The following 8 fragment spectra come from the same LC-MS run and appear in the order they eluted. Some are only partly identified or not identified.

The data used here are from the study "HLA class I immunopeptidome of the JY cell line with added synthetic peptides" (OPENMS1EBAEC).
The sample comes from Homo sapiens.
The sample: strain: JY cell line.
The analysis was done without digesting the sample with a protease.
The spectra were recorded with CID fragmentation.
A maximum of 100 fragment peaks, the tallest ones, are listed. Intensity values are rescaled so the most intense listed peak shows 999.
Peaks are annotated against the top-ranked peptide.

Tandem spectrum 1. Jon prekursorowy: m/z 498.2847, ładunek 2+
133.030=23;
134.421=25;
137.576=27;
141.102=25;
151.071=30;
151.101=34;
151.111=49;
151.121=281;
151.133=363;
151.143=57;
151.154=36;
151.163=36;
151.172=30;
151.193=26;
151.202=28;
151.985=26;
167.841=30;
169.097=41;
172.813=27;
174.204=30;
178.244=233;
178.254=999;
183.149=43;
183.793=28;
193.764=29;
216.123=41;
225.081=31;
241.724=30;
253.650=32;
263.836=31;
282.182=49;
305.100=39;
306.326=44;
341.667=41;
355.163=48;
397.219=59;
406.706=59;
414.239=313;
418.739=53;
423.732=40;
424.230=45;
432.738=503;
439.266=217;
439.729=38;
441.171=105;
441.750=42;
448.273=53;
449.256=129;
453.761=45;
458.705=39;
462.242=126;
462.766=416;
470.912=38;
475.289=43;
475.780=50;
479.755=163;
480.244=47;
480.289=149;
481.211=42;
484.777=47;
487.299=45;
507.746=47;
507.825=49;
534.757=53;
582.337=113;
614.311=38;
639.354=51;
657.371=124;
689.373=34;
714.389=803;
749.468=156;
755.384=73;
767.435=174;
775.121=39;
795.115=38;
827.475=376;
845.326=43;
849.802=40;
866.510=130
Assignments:
ion	m/z
a2	141.102
b2	169.097
b3	282.182
y4	414.239
b9-H2O++	423.732
b9-NH3++	424.230
b9++	432.738
y9-H2O++	453.761
y9++	462.766
b6	582.337
b7	639.354
y6	657.371
y7	714.389
y8	827.475
Call: APIGSRGPQL
Chance of being right: 99%
Organism: Homo sapiens

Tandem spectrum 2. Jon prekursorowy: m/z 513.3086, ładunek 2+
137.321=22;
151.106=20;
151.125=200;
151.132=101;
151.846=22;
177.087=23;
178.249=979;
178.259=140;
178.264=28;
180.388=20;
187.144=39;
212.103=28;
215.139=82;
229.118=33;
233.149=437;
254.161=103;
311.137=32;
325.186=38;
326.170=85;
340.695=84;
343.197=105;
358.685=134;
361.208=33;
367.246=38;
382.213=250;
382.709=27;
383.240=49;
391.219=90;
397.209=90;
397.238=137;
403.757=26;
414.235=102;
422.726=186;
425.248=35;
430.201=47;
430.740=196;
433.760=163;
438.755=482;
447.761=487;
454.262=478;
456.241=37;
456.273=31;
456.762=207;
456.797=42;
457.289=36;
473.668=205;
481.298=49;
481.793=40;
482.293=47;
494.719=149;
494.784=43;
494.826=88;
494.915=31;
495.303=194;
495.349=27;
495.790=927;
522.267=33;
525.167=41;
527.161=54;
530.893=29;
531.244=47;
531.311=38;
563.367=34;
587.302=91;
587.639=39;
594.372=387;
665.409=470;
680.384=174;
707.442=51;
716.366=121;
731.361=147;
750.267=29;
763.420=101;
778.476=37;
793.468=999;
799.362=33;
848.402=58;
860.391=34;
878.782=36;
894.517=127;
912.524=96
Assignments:
ion	m/z
y2-H2O	215.139
y2	233.149
y3-H2O	343.197
y3	361.208
b3	367.246
b7++	397.238
y4-H2O	414.235
b8-H2O++	438.755
b8++	447.761
y8++	456.762
b4	495.303
y5	531.311
b5	594.372
b6	665.409
internal PRQVAQ	680.384
b7	793.468
b8	894.517
y8	912.524
Call: IPRQVAQTL
Chance of being right: 99%
Organism: Homo sapiens

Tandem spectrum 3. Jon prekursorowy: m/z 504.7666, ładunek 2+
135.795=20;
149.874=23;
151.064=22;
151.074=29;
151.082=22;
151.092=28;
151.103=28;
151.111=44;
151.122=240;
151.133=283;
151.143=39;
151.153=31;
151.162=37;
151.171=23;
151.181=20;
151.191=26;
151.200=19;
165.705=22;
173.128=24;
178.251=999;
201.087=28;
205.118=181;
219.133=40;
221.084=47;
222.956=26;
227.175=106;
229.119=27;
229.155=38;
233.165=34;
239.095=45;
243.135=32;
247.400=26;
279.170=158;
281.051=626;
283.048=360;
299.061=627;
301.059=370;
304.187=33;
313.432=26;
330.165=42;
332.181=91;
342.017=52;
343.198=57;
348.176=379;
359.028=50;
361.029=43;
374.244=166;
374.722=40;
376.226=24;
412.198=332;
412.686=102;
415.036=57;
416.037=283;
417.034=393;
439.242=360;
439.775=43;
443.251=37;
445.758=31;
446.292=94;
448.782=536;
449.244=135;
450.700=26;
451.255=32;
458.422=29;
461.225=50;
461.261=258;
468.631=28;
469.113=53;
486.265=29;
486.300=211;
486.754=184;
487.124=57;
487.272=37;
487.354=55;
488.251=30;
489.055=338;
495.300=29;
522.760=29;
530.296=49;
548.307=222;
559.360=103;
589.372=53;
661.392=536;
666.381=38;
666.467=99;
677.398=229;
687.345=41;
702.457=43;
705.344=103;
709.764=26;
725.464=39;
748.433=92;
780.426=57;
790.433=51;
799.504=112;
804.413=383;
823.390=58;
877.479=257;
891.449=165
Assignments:
ion	m/z
y2	205.118
b2	227.175
y3	304.187
b4	443.251
y4	451.255
b6	705.344
b7	804.413
b8	891.449
Call: LLSEDFVSV
Chance of being right: 90%
Organism: Homo sapiens

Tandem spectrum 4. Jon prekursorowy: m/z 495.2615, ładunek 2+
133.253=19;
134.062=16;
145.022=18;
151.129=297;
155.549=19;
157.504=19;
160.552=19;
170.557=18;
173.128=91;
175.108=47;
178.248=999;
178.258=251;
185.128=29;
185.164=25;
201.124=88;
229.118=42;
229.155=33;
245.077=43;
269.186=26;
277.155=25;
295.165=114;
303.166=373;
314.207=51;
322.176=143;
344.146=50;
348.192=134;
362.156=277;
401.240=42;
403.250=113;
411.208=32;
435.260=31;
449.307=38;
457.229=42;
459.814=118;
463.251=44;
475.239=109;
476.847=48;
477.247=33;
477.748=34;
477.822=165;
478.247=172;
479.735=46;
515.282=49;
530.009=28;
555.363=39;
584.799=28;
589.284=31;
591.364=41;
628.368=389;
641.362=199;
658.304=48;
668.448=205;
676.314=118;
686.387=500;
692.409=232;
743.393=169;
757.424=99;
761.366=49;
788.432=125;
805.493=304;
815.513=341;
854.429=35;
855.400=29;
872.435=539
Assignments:
ion	m/z
a2	173.128
b2	201.124
y2-H2O	229.118
b3	314.207
y3-H2O	344.146
y3	362.156
b4	401.240
y4-H2O	457.229
y4	475.239
b5	515.282
y5	589.284
b6	628.368
y6-H2O	658.304
y6	676.314
b7	743.393
b8-H2O	854.429
b8	872.435
Call: SLLSNLDEV
Chance of being right: 80%
Other contenders: SIISNLDEV (20%)
The sequence fits with Ile and with Leu.

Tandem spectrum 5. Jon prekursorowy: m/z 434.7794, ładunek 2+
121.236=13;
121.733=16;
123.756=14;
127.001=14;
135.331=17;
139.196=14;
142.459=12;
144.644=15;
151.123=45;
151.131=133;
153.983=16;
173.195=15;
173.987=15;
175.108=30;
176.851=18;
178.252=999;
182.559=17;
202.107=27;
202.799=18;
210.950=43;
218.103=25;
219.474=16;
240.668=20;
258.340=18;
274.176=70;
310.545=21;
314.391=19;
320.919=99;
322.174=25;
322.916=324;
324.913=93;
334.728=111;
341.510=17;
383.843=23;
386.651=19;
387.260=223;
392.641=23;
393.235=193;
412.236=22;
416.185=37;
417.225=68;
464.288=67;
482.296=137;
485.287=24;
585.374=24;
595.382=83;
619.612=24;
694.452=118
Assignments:
ion	m/z
y2	175.108
y3	274.176
y4	387.260
b5-H2O	464.288
b5	482.296
b6	595.382
b7	694.452
Call: ALPTVLVGV
Chance of being right: 90%
Organism: Homo sapiens

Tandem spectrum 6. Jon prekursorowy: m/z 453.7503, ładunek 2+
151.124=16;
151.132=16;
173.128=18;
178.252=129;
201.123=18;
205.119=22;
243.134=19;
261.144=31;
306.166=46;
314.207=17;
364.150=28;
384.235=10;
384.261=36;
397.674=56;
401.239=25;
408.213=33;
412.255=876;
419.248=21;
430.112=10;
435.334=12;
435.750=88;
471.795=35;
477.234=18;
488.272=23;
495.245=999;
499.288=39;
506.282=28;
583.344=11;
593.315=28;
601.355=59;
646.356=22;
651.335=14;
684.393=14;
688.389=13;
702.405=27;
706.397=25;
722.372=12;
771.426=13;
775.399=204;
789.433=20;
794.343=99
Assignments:
ion	m/z
y2-H2O	243.134
y2	261.144
internal SFE	364.150
a5	384.261
y3	408.213
b5	412.255
y4-H2O	477.234
y4	495.245
b6	499.288
b7	646.356
y6	651.335
y7	722.372
b8	775.399
Call: ALAGVSFEI
Chance of being right: 99%

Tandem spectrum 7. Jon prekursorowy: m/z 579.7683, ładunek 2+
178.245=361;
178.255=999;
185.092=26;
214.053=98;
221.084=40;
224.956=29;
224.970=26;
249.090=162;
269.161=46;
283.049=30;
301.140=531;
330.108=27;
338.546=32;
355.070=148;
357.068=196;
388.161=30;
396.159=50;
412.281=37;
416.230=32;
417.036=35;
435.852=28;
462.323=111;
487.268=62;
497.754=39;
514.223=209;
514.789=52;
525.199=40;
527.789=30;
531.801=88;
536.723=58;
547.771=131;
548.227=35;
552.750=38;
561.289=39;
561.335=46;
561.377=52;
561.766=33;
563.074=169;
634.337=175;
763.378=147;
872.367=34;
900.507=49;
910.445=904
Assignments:
ion	m/z
b2-CH4SO	185.092
b2	249.090
y2	269.161
b3	396.159
y3	416.230
y4	487.268
b8++	514.223
b4	525.199
p-CH4SO++	547.771
y5	634.337
y6	763.378
b7-H2O	872.367
y7	910.445
Call: TM(ox)FEFAFHL
Chance of being right: 99%
Organism: Homo sapiens

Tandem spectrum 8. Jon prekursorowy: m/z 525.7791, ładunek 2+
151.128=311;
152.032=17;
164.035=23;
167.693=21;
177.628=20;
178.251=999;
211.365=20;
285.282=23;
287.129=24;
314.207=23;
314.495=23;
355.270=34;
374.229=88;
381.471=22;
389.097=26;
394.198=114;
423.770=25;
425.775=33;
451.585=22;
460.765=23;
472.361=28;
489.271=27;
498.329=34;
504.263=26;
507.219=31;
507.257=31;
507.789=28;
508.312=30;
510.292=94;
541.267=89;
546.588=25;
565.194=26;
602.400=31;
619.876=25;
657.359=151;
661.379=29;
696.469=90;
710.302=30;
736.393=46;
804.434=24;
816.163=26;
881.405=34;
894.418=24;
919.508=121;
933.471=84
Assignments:
ion	m/z
y3	394.198
b5	510.292
y4	541.267
b6	657.359
b7	804.434
b8	933.471
Call: VLPAEFFEV
Chance of being right: 99%
Organism: Homo sapiens